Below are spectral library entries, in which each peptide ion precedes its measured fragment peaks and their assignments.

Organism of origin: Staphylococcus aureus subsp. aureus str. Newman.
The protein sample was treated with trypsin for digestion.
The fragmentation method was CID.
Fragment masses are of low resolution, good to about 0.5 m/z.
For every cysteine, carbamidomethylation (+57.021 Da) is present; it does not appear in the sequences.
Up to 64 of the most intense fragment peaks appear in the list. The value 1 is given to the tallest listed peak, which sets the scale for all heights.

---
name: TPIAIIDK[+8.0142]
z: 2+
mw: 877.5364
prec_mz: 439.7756
masses: [137.06, 155.10, 171.07, 181.38, 185.09, 199.08, 211.19, 268.13, 270.13, 272.18, 278.10, 279.18, 294.14, 300.19, 308.27, 312.20, 340.64, 362.59, 365.24, 383.29, 389.24, 392.19, 395.32, 402.33, 408.88, 413.14, 416.53, 417.64, 419.02, 421.49, 422.38, 424.51, 427.41, 428.35, 430.73, 432.10, 449.81, 474.59, 477.77, 478.50, 479.39, 482.71, 486.37, 487.34, 495.53, 496.35, 523.55, 524.24, 531.45, 566.48, 567.42, 570.02, 577.44, 578.48, 579.39, 599.51, 600.41, 609.32, 611.49, 679.62, 680.58, 692.52, 724.40, 777.54]
heights: [0.02, 0.03, 0.06, 0.02, 0.03, 0.09, 0.02, 0.02, 0.04, 0.04, 0.02, 0.02, 0.02, 0.03, 0.03, 0.10, 0.10, 0.02, 0.02, 0.15, 1.00, 0.02, 0.02, 0.02, 0.02, 0.02, 0.03, 0.10, 0.02, 0.04, 0.02, 0.02, 0.03, 0.02, 0.51, 0.02, 0.02, 0.03, 0.02, 0.08, 0.02, 0.02, 0.02, 0.04, 0.02, 0.24, 0.11, 0.02, 0.02, 0.07, 0.48, 0.02, 0.02, 0.02, 0.11, 0.02, 0.04, 0.03, 0.02, 0.05, 0.55, 0.03, 0.09, 0.08]
label: ["y1-H2O", "y1", "a2", null, null, "b2", null, null, "y2", null, null, null, "b3-H2O", null, null, "b3", "y6^2", null, null, "y3 or b4", "y7^2", null, null, null, null, null, null, null, null, null, null, null, null, null, "p-H2O^2", null, null, null, null, null, null, null, null, null, null, "y4 or b5", null, null, null, null, "y5", null, null, null, null, null, null, "b6", null, null, "y6", null, "b7", "y7"]
Conf.: very strong, 99%